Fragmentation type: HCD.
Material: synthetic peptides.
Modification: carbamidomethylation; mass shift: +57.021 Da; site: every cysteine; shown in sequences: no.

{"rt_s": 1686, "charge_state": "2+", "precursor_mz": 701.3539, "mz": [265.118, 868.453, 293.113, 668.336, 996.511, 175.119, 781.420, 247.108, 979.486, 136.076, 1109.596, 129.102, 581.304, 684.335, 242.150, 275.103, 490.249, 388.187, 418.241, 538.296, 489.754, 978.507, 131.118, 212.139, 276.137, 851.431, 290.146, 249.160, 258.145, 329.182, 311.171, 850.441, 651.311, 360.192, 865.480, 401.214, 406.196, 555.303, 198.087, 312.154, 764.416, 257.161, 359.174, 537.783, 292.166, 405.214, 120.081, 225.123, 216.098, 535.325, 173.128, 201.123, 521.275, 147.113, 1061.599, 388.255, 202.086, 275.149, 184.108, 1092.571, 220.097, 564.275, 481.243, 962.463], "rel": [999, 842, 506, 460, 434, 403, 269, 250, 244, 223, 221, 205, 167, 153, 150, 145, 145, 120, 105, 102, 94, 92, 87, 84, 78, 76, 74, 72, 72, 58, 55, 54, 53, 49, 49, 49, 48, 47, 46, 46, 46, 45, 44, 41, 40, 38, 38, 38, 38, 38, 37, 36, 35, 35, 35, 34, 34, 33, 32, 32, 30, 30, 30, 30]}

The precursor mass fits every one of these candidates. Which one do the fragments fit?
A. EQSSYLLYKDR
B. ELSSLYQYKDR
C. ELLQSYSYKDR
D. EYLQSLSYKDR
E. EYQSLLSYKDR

(D)
The matched b and y ions number 4 for A, 4 for B, 5 for C, 12 for D and 9 for E.

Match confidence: secure, 99%
Ion assignments:
mz,ion
136.076,imm Y
173.128,int SL-CO
175.119,y1
198.087,int QS-H2O
201.123,int SL
216.098,int QS
242.150,int LQ
265.118,a2
275.103,b2-H2O
290.146,y2
292.166,int YK
293.113,b2
311.171,int LQS-H2O
329.182,int LQS
388.187,b3-H2O
401.214,y3-NH3
405.214,int YLQ
406.196,b3
418.241,y3
489.754,y8-H2O++
490.249,y8-NH3++
555.303,y9++
564.275,y4-NH3
581.304,y4
651.311,y5-NH3
668.336,y5
781.420,y6
850.441,y7-H2O
851.431,y7-NH3
868.453,y7
978.507,y8-H2O
979.486,y8-NH3
996.511,y8
1092.571,y9-NH3
1109.596,y9